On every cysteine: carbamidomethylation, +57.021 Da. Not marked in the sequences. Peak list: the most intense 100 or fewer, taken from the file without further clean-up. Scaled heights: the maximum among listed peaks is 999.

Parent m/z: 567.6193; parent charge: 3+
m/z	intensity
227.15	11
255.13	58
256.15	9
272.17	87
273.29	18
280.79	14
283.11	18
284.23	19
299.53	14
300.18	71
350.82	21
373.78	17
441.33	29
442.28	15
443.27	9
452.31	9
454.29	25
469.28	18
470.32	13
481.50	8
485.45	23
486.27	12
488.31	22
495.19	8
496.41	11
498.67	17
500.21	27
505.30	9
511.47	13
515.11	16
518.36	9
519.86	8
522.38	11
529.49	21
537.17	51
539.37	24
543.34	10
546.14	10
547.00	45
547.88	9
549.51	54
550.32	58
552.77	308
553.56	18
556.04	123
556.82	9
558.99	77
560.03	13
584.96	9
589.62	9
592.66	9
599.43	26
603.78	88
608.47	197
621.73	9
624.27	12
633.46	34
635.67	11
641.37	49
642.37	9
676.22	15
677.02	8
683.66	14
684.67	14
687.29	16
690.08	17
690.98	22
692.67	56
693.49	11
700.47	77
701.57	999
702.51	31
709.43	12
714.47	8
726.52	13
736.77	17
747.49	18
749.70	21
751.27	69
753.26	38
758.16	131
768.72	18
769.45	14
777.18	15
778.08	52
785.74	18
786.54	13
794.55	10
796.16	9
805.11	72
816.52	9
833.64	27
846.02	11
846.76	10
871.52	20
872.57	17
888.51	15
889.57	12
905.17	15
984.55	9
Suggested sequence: WLWSEWITTVDHK
Confidence in the match: 0.99
Intensity explained: 44% | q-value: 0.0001 | Protein match: Quinol oxidase subunit 1 (qoxB, P34956) | Protein's organism: Bacillus subtilis | Residues whose order the peaks leave open: S4-I7, T9-H12
Annotation: a2 or y7 3+ = 272.17 | y6 2+ = 350.82 | y9-H2O 2+ = 556.04 | y5 = 599.43 | y10 2+ = 608.47 | y6 = 700.47 | y11 2+ = 701.57 | y12 2+ = 758.16 | b12 2+ = 778.08

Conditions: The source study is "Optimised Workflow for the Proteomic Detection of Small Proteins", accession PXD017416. Sample organism: Bacillus subtilis subsp. subtilis str. 168. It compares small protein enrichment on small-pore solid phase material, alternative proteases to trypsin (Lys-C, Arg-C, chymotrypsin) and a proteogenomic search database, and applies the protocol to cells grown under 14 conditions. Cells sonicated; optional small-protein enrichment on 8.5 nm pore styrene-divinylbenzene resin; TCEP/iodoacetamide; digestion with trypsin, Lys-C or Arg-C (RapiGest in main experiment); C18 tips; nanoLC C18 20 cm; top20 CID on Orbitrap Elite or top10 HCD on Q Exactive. The sample: strain: 168 trp+; material: cells; extract: trypsin digest; method: LTQ Orbitrap Elite, CID. The protease here was trypsin. The fragments were produced by CID. Fragment tolerance: 0.5 m/z.